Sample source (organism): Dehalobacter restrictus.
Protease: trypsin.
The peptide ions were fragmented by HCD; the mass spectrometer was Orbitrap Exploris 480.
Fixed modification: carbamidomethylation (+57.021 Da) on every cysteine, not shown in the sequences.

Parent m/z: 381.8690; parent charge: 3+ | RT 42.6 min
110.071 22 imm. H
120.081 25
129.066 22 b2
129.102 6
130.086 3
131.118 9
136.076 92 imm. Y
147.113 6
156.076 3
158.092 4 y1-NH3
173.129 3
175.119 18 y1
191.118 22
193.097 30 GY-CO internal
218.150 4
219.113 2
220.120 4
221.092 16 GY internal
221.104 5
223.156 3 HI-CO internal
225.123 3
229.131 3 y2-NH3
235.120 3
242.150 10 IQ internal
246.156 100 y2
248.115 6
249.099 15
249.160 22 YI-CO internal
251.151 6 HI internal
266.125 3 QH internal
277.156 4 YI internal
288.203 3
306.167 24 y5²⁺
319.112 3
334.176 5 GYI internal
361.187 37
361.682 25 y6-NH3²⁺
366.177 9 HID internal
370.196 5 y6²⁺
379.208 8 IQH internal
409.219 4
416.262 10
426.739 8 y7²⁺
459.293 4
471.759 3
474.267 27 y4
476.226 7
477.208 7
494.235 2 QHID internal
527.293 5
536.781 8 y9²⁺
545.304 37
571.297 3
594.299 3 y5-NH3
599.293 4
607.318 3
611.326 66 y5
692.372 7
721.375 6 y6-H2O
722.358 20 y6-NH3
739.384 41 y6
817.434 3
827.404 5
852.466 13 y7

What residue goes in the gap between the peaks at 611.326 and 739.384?
gap=128.058; residue=glutamine (Q); residue mass=128.059

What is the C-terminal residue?
R, arginine.

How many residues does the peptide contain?
10 residues long.

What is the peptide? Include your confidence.
AGYIQHIDAR (prob. 99%)

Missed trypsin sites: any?
No site was missed.

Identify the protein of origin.
Pyrimidine-nucleoside phosphorylase (GQ588_07025, A0A857DI64), residues 342 to 351.